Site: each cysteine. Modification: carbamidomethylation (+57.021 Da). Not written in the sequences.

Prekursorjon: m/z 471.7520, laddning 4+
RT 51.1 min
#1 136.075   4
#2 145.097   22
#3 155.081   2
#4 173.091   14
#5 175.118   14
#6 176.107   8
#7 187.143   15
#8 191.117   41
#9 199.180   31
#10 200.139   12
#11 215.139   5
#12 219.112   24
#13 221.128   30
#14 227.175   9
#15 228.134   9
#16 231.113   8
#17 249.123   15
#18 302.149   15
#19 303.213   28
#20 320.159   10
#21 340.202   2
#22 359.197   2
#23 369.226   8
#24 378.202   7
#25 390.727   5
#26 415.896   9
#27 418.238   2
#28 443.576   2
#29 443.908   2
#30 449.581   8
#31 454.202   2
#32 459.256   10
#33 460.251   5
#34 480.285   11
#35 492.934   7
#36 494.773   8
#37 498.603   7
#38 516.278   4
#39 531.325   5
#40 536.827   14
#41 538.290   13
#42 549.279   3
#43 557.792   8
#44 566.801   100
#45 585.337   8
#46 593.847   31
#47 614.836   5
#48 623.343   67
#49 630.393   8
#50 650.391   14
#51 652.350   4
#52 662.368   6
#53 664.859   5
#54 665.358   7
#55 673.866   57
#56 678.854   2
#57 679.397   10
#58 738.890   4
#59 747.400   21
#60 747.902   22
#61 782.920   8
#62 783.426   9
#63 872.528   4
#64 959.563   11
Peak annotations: y_1 +R = 175.118 | y_3 +PP = 369.226 | y_6 +PGR = 679.397 | y_6++ = 340.202 | y_7++ +T = 390.727 | y_8++ +H = 459.256 | y_9++ +A = 494.773 | y_10++ +S = 538.290 | y_10+++ = 359.197 | y_11++ +G = 566.801 | y_11+++ = 378.202 | y_12++ +L = 623.343 | y_12+++ = 415.896 | y_13++ +T = 673.866 | y_13+++ = 449.581 | y_14++ +F = 747.400 | y_14+++ = 498.603 | y_15++ +A = 782.920 | b_2 +AT = 173.091 | b_3 +F = 320.159 | y_6-NH3 = 662.368 | y_11-H2O++ = 557.792 | y_13-H2O++ = 664.859 | y_13-NH3++ = 665.358 | y_14-NH3++ = 738.890 | b_2-H2O = 155.081 | b_3-H2O = 302.149 | a_2 = 145.097 | internal TL-CO = 187.143 | internal FA-CO = 191.117 | internal TL = 215.139 | internal FA = 219.112 | internal TF-CO = 221.128 | internal TF-H2O = 231.113 | internal TF = 249.123 | y_14++ isotope = 747.902 | y_15++ isotope = 783.426
Candidate: ATFAFTLGSAHTPGRPPR (very strong)
Chemical formula: C85H130N26O23
Mass error: -0.7 ppm
Intensity explained: 71%
Cleavages seen: 13 of 17
Residues the ladder does not order: A1-T2, P13-R15

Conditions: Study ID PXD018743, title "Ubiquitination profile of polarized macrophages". Origin (species): Mus musculus. Recorded for this sample: material: macrophages; treatment: vehicle (PBS); extract: K-ε-GG ubiquitin remnant peptide enrichment. The protease here was trypsin. Tandem mass spectra were obtained on Q Exactive by means of HCD fragmentation.